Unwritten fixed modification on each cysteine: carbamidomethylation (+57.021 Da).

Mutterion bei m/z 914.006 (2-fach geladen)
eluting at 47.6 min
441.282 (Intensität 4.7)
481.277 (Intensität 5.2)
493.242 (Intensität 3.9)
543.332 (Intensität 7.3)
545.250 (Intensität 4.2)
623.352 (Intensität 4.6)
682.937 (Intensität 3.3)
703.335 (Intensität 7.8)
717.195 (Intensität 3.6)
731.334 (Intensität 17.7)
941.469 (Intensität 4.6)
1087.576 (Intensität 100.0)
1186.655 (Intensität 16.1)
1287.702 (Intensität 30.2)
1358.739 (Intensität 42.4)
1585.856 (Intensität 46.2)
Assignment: IQGGIATVPGFGWWPIK (prob. 90%)
Modifications: none
Molecular formula: C90H131N21O20
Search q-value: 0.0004
Order not shown by the fragments: I1-Q2, G3-I5, P9-W13, W14-K17
Peaks accounted for:
m/z 543.332: y4
m/z 1087.576: y9
m/z 1186.655: y10
m/z 1287.702: y11
m/z 1358.739: y12
m/z 1585.856: y15
m/z 623.352: b7-H2O
m/z 731.334: int. PGFGWW

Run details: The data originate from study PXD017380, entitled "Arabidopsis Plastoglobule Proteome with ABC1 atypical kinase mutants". The sample was obtained from Arabidopsis thaliana. The study asks how loss of ABC1 atypical kinases changes the protein composition of chloroplast plastoglobules and thylakoids in Arabidopsis. Wild type and null mutants abc1k1, abc1k3 and abc1k6 were grown on soil, and plastoglobule and thylakoid proteins were separated on two gels (biological replicates). Each lane was cut into gel slices and analysed by label-free LC-MS/MS. Sample details: strain: Col-0; time: 2.5 weeks growth; medium: soil, 16 hour photoperiod. Proteolysis: trypsin. The mass spectrometer used for acquisition was Q Exactive.